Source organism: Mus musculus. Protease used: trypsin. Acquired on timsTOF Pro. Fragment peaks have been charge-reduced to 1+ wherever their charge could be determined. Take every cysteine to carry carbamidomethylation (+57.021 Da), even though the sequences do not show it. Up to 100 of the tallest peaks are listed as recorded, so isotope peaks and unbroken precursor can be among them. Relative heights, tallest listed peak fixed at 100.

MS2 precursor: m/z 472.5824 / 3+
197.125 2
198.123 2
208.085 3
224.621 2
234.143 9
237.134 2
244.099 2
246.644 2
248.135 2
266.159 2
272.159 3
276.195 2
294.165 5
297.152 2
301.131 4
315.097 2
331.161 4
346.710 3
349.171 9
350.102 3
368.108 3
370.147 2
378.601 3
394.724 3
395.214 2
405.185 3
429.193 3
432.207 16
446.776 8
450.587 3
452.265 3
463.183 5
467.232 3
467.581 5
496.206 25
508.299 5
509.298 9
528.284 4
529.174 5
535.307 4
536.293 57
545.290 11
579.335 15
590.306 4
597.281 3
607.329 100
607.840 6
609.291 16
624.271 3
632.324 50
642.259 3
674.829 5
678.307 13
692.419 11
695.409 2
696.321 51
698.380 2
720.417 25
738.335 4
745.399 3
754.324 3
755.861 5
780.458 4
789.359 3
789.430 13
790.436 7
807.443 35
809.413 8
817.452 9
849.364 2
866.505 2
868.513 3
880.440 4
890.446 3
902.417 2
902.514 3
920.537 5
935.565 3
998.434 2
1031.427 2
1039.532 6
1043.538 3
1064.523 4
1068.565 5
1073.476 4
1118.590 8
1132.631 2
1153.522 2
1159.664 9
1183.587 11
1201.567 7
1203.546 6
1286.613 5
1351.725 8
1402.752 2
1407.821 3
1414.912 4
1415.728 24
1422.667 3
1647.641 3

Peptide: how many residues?
The peptide has 12 residues.

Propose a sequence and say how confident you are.
HRLEAISIM(ox)DSK
Probability correct: 0.99
Alternative assignments: none found

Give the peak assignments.
y2: 234.143
internal-AIS: 272.159
b2: 294.165
y3-H2O: 331.161
y3: 349.171
internal-M(ox)DS: 350.102
b7-H2O^2: 395.214
y8-NH3^2: 432.207
internal-SIM(ox)D: 463.183
y4: 496.206
a4: 508.299
b4: 536.293
y5-CH4SO: 545.290
a5: 579.335
b5-NH3: 590.306
b5: 607.329
y5: 609.291
y6-CH4SO: 632.324
y6-H2O: 678.307
a6: 692.419
y6: 696.321
b6: 720.417
b7-H2O: 789.430
b7-H2O+i: 790.436
b7: 807.443
y7: 809.413
y8: 880.440
b8-H2O: 902.514
b8: 920.537
b10-CH4SO: 1118.590
precursor: 1415.728

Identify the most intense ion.
The peak at m/z 607.329 is the ion b5, which here means the first 5 residues (HRLEA), charge 1+.